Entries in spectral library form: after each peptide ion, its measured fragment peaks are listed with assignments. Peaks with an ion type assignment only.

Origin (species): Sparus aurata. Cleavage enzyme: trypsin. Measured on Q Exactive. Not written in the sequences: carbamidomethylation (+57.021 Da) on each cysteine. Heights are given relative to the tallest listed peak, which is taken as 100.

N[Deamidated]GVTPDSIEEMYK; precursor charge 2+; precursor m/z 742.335
> 129.102 [15] y1-H2O
> 173.056 [23] b2
> 201.123 [25] int VT
> 213.087 [16] int PD
> 244.129 [34] a3
> 258.143 [20] int GVT
> 272.123 [59] b3
> 310.174 [29] y2
> 355.161 [28] b4-H2O
> 373.171 [53] b4
> 556.252 [34] y9²⁺
> 699.299 [23] y5
> 812.378 [19] y6
> 899.408 [17] y7
> 1014.441 [30] y8
> 1111.495 [100] y9
Reliability: very high

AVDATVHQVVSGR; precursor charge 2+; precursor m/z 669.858
> 101.071 [13] imm(Q)
> 110.072 [76] imm(H)
> 143.118 [45] a2
> 171.113 [33] b2
> 175.119 [24] y1
> 232.141 [15] y2
> 237.134 [24] int VH
> 266.124 [20] int HQ
> 286.139 [41] b3
> 319.172 [23] y3
> 357.177 [16] b4
> 365.192 [20] int VHQ
> 391.716 [36] y7²⁺
> 418.240 [32] y4
> 440.214 [22] b5-H2O
> 441.251 [14] y8²⁺
> 458.224 [18] b5
> 517.309 [28] y5
> 527.292 [13] y10²⁺
> 539.281 [14] b6-H2O
> 584.808 [16] y11²⁺
> 645.367 [63] y6
> 782.426 [100] y7
> 881.494 [20] y8
> 982.536 [34] y9
> 1053.573 [14] y10
> 1168.594 [17] y11
Reliability: very high